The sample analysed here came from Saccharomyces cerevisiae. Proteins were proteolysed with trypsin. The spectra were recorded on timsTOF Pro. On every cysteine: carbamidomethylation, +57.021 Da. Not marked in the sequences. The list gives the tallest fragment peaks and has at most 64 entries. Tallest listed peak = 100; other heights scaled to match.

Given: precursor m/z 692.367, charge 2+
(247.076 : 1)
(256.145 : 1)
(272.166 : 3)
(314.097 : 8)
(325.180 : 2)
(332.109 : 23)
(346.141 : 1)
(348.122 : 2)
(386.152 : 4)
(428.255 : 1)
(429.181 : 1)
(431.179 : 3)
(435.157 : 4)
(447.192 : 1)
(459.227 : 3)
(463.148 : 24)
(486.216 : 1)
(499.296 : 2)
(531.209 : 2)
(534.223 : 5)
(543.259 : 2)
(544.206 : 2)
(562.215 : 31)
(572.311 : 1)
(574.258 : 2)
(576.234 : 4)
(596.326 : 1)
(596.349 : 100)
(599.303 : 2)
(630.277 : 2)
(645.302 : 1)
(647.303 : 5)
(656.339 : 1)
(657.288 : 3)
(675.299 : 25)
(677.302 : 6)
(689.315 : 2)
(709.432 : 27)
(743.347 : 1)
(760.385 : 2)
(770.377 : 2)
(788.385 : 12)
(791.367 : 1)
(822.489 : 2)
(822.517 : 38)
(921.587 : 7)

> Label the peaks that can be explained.
428.255 = y4 | 499.296 = y5 | 596.349 = y6 | 709.432 = y7 | 822.517 = y8 | 921.587 = y9 | 332.109 = b3 | 463.148 = b4 | 562.215 = b5 | 675.299 = b6 | 788.385 = b7 | 314.097 = b3-18 | 544.206 = b5-18 | 657.288 = b6-18 | 770.377 = b7-18 | 534.223 = a5 | 647.303 = a6 | 760.385 = a7 | 346.141 = DMV internal | 348.122 = TDM internal | 447.192 = TDMV internal | 459.227 = DMVL internal

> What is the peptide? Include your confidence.
1. DTDMVLIPAGVPR - 99%